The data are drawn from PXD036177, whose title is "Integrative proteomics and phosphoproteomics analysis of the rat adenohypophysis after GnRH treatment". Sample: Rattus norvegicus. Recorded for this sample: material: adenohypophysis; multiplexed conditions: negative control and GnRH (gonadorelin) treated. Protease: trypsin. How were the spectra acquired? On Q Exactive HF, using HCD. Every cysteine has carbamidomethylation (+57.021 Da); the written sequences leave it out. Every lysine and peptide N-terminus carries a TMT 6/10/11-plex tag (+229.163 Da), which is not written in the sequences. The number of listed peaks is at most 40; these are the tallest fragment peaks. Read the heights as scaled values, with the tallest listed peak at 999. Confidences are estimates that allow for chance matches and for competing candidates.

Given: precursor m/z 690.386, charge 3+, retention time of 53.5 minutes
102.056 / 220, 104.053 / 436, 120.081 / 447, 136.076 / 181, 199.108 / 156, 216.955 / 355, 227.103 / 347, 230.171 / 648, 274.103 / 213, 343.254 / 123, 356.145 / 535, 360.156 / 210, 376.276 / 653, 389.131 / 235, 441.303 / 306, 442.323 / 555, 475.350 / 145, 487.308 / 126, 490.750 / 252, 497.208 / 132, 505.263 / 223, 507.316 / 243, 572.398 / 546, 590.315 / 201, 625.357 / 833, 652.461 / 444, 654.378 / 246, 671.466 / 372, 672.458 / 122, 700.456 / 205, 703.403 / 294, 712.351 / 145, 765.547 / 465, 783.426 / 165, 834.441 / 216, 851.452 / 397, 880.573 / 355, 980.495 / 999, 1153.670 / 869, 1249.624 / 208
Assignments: 102.056 imm(E), 104.053 imm(M), 120.081 imm(F), 230.171 cleaved tag, 356.145 internal-PEE, 376.276 y1, 441.303 y2-H2O, 572.398 y3, 625.357 b3, 671.466 y4, 851.452 b5, 980.495 b6, 1249.624 b9-H2O
Candidate peptides:
  TFFPEEISSMVLT(-h2o)K (confidence 0.40)